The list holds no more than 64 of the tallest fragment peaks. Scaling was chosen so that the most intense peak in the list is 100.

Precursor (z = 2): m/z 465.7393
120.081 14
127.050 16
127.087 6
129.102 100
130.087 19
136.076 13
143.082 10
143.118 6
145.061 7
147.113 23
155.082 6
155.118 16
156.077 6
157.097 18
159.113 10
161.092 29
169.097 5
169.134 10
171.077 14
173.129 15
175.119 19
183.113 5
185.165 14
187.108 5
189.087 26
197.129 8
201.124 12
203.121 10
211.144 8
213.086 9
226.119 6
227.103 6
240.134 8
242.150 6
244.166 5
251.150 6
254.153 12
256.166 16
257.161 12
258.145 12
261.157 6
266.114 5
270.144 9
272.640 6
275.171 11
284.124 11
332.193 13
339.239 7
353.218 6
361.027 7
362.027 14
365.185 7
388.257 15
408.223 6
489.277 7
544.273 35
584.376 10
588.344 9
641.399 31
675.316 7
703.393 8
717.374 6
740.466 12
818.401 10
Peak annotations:
147.113: y1
261.157: y2
332.193: y3
544.273: y5
272.640: y5²⁺
675.316: y6
157.097: b2
256.166: b3
130.087: y1-NH3
129.102: a2
284.124: internal-PDA
Putative peptide: GVVMPDANK (confidence 0.99)
Chemical formula: C39H67N11O13S | Theoretical neutral mass: 929.4641 Da | Precursor error: -0.0 ppm | Share of listed intensity explained: 31% | Bonds covered: 6 of 8 | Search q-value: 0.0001 | Termini: one end was not made by the enzyme

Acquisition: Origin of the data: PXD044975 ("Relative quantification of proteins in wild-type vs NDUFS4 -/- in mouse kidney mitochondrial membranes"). The sample analysed here came from Mus musculus. The sample: material: kidney mitochondrial membranes; genotype: Ndufs4 knockout (-/-); health: Leigh syndrome model; time: age 4-5 weeks. The digesting enzyme was trypsin. Instrument and fragmentation method: Q Exactive HF, HCD.